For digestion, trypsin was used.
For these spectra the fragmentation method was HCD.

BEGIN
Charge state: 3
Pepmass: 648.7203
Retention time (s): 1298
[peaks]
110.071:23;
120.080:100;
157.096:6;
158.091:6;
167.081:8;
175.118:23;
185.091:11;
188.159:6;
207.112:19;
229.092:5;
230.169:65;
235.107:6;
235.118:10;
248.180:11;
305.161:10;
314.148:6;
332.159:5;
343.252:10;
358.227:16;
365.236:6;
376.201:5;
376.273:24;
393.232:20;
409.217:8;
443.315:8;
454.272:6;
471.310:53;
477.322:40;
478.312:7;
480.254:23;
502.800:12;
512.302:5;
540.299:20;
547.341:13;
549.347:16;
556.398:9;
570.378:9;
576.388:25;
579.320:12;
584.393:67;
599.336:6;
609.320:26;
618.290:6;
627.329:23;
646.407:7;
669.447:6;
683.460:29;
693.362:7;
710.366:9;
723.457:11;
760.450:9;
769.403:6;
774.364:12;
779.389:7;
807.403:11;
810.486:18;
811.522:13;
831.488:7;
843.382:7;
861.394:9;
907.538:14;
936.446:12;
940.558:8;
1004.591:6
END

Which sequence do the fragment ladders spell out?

The precursor, m/z 648.7203 with charge state 3+, has neutral mass 1943.139 Da.

y ladder from the C-terminus, baseline water + proton = 19.018:
y1 376.273: +357.255 = K(+229.16)
y2 477.322: +101.049 = T
y3 576.388: +99.066 = V
y4 723.457: +147.069 = F
y5 810.486: +87.029 = S
y6 907.538: +97.052 = P
y7 1004.591: +97.053 = P
Step from the final y ion to the whole peptide (MH+): 939.56 = a gap that this step does not resolve

Reading from the N-terminal end, the b series starts at a proton (1.007):
b? 358.227: +357.220 = maybe Q, or A + G, after taking off the terminal +229.16; order not shown
b? 471.310: +113.083 = L/I
b? 584.393: +113.083 = L/I
b? 683.460: +99.067 = V
b? 811.522: +128.062 = Q
b? 940.558: +129.036 = E

Partial sequence: {357.220}LLVQEPPSFVTK(+229.16). Any L could be I.

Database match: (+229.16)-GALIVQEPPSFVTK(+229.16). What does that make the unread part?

(+229.16)-GA weighs 357.222, for the gap of 357.220.
The whole peptide comes to 1943.150 Da, against 1943.139 measured.

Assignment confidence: 99%
Matched peaks: imm F at 120.080 | PS-28 internal at 157.096 | PS-18 internal at 167.081 | PS internal at 185.091 | SF-28 internal at 207.112 | whole tag at 230.169 | SF internal at 235.107 | PSF-18 internal at 314.148 | PSF internal at 332.159 | b2 at 358.227 | y1 at 376.273 | a3 at 443.315 | y6(2+) at 454.272 | b3 at 471.310 | y2 at 477.322 | y7(2+) at 502.800 | a4 at 556.398 | y3 at 576.388 | b4 at 584.393 | b5 at 683.460 | y4 at 723.457 | y5 at 810.486 | b6 at 811.522 | y6 at 907.538 | b7 at 940.558 | y7 at 1004.591